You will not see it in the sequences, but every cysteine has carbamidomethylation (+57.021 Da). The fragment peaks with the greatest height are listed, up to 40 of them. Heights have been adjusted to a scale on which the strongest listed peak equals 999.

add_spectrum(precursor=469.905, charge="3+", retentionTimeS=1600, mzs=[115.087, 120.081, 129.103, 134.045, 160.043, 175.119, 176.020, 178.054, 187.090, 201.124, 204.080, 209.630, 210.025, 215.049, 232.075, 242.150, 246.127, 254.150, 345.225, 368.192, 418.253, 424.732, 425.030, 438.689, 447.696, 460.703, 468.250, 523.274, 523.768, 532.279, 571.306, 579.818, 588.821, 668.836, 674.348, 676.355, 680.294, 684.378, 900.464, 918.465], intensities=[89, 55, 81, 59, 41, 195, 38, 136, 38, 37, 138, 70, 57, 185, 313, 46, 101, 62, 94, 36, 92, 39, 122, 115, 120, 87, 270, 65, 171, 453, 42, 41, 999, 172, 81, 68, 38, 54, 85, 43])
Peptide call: ACLQSLTTDSRR
Confidence: 0.99
Other possibilities: none
Matched intensity: 63%
Backbone bonds with an ion: 8 of 11
Protein match: Zinc finger E-box-binding homeobox 2 (ZEB2, O60315)
Position in protein: 538-549
Precursor neutral mass: 1406.693 Da
Residues the ladder does not order: T7-D9, S10-R11
Ions assigned: 588.82 is y10 2+; 532.28 is y9 2+; 232.08 is b2; 468.25 is y8 2+; 175.12 is y1; 668.84 is y11 2+; 523.77 is y9-NH3 2+; 204.08 is a2; 418.25 is y3; 209.63 is y3 2+; 523.27 is y9-H2O 2+; 242.15 is internal LQ; 918.47 is y8-NH3; 579.82 is y10-H2O 2+; 424.73 is y7 2+; 201.12 is internal SL; 368.19 is y6 2+

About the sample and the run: The sample is from Homo sapiens. Experimental condition: strain: NB4; material: cells; extract: neutravidin pulldown of biotinylated proteins; method: BioID, label-free DDA, Q Exactive HF-X. The proteins underwent trypsin digestion. Fragmentation mode: HCD.